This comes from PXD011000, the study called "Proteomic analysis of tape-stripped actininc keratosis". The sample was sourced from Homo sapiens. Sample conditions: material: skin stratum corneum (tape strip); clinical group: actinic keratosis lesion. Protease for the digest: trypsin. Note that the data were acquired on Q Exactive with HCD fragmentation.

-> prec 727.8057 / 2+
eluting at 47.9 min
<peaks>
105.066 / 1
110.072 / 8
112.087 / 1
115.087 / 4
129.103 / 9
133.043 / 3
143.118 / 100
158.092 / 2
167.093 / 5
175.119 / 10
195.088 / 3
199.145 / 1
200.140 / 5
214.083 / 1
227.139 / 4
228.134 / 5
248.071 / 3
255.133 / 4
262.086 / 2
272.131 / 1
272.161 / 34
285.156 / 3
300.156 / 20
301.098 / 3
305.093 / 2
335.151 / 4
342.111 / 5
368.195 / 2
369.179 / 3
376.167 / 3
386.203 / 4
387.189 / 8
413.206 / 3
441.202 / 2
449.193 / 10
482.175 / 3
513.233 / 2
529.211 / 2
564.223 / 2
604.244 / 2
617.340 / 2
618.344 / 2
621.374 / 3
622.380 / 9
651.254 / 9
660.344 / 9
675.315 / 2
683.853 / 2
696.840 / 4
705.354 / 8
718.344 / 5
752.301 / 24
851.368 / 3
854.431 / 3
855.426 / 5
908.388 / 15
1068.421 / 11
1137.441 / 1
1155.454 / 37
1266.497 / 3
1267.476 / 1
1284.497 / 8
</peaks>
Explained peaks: 143.118 = a1, 1155.454 = y10, 272.161 = a2, 752.301 = y6, 300.156 = b2, 908.388 = y8, 1068.421 = y9, 175.119 = y1, 449.193 = y3, 651.254 = y5, 1284.497 = y11, 387.189 = b3, 335.151 = y2, 133.043 = immonium C(cam), 851.368 = y7, 248.071 = SC[Carbamidomethyl] internal, 1266.497 = y11-H2O, 369.179 = b3-H2O, 564.223 = y4, 604.244 = b5, 305.093 = SC[Carbamidomethyl]G internal, 529.211 = b4-H2O, 158.092 = y1-NH3, 1267.476 = y11-NH3, 1137.441 = y10-H2O, 112.087 = immonium R-NH3
Best hit: [Carbamidomethyl]-LESC[Carbamidomethyl]GVTSDNC[Carbamidomethyl]R
Posterior probability: 75%
Alternative assignments: none
Observed mass: 1453.597 Da